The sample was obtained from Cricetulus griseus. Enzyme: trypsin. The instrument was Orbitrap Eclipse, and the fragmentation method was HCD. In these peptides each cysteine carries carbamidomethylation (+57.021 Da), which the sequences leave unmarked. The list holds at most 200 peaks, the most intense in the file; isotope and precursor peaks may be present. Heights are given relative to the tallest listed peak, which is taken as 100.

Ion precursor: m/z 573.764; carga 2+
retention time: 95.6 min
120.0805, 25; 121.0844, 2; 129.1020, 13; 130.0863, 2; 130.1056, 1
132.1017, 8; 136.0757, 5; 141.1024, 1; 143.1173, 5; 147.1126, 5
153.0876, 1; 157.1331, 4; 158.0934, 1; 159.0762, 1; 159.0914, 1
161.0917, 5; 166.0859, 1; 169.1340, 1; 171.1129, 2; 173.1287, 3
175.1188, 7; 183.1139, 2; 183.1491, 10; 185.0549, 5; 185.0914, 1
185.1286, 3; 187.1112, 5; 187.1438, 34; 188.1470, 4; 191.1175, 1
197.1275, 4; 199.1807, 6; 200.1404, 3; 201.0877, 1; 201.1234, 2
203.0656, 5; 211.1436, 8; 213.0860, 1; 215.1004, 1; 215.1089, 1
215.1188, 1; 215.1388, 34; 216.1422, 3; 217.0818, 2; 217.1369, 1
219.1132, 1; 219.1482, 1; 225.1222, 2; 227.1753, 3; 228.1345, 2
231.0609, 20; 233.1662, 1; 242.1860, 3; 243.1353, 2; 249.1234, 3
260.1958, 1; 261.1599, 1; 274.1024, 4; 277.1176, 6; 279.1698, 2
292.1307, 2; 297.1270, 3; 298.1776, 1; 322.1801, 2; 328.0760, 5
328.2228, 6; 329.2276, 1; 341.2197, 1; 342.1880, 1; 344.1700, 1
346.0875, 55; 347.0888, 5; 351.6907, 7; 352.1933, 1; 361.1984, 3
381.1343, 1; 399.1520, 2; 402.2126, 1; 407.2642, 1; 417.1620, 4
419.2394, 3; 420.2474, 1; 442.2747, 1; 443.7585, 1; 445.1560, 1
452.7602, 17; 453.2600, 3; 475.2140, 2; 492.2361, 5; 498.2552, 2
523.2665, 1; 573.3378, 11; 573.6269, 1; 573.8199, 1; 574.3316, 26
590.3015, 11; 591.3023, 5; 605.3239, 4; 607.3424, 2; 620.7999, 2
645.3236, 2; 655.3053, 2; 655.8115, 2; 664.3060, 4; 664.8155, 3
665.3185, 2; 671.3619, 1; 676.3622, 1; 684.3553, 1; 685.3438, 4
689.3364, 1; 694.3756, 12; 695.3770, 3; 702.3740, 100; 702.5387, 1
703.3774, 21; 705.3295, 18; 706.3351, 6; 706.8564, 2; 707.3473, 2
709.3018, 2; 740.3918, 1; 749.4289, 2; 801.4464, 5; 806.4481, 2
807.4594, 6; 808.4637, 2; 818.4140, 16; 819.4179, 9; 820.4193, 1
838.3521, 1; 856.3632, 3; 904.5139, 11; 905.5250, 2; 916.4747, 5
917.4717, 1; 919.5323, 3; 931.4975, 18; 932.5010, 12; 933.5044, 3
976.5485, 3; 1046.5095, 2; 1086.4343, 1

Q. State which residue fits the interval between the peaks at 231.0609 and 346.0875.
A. Difference 115.0266, in line with aspartate (D) (residue mass 115.0269).

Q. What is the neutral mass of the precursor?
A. Mass (neutral) 1145.513 Da, computed as (m/z − 1.00728) × 2.

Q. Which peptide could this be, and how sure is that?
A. DDDVPLMWR, almost certain

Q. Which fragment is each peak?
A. y1 175.1188; y2 361.1984; y3 492.2361; y4 605.3239; y5 702.3740; y5^2 351.6907; y6 801.4464; y7 916.4747; b2 231.0609; b3 346.0875; b4 445.1560; y1-17 158.0934; y2-17 344.1700; y3-17 475.2140; y5-17 685.3438; b3-18 328.0760; a2 203.0656; a4 417.1620; imm(W) 159.0914; b3 isotope 347.0888; y5^2 isotope 352.1933; y5 isotope 703.3774; y7 isotope 917.4717
Looks chimeric with: TLLLDGNPFR, 2+, precursor 573.32. Ions: b2 215.1388; b3 328.2228; y3 419.2394; y5 590.3015; y6 705.3295; y7 818.4140; y8 931.4975